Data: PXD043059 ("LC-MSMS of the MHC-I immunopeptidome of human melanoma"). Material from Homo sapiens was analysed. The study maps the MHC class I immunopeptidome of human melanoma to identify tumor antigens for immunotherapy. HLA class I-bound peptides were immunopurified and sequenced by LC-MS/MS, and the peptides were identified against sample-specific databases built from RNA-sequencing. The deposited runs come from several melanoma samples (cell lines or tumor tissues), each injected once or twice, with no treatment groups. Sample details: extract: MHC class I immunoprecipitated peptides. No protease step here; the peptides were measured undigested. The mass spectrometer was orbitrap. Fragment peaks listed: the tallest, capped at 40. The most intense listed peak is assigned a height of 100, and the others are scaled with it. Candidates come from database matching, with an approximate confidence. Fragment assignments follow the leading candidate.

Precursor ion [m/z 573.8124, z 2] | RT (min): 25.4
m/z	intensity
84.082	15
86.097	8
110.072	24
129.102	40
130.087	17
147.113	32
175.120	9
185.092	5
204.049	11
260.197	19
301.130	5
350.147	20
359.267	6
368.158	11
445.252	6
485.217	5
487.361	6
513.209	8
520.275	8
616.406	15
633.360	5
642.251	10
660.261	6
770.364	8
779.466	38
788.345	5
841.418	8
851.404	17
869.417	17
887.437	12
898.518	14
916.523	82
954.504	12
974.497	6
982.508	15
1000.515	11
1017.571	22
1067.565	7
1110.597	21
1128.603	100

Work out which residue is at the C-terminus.
It is lysine (K).

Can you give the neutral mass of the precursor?
From (m/z − 1.00728) × 2 we get 1145.610 Da.

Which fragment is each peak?
147.113 = y(1); 260.197 = y(2); 359.267 = y(3); 487.361 = y(4); 616.406 = y(5); 779.466 = y(6); 916.523 = y(7); 1017.571 = y(8); 368.158 = b(3); 660.261 = b(5); 788.345 = b(6); 887.437 = b(7); 1000.515 = b(8); 129.102 = y(1)-H2O; 130.087 = y(1)-NH3; 898.518 = y(7)-H2O; 350.147 = b(3)-H2O; 513.209 = b(4)-H2O; 642.251 = b(5)-H2O; 869.417 = b(7)-H2O; 982.508 = b(8)-H2O; 301.130 = HY internal; 520.275 = YEKV internal; 84.082 = immonium K-NH3; 86.097 = immonium L/I; 110.072 = immonium H

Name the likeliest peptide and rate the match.
ETHYEKVLK
Assignment confidence: confident

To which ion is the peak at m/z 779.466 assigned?
Identity of m/z 779.466: y(6) - the last 6 residues (YEKVLK), charge 1+.

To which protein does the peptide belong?
Golgin subfamily A member 7 (GOLGA7, Q7Z5G4), residues 83 to 91; it is shared, with other genes numbering 1.

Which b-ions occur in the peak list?
b3, b5, b6, b7 and b8.